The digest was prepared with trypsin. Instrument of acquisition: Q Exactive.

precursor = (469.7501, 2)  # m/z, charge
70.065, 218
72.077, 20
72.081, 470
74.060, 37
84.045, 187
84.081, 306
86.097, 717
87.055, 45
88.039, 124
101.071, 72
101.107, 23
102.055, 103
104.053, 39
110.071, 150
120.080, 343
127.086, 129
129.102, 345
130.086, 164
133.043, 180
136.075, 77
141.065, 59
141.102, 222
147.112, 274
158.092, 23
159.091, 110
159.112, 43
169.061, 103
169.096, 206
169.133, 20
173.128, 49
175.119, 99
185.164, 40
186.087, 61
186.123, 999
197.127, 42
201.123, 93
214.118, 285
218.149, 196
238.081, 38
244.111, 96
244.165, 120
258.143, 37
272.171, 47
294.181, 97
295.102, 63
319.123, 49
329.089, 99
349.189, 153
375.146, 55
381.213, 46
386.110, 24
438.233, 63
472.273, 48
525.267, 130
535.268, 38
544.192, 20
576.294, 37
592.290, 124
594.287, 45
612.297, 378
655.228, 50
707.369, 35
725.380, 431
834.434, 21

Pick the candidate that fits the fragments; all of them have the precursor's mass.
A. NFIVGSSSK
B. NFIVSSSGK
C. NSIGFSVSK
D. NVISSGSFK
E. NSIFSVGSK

Choice D (NVISSGSFK). Count of matched b and y ions: 1 for A, 1 for B, 1 for C, 8 for D and 1 for E.

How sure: 99%
Ion assignments: 72.08 is immonium V, 84.08 is immonium K-NH3, 86.10 is immonium L/I, 87.06 is a1, 101.11 is immonium K, 120.08 is immonium F, 129.10 is y1-H2O, 130.09 is y1-NH3, 147.11 is y1, 173.13 is IS-CO internal, 186.12 is a2, 201.12 is IS internal, 214.12 is b2, 294.18 is y2, 319.12 is SSGS internal, 381.21 is y3, 438.23 is y4, 525.27 is y5, 594.29 is y6-H2O, 612.30 is y6, 707.37 is y7-H2O, 725.38 is y7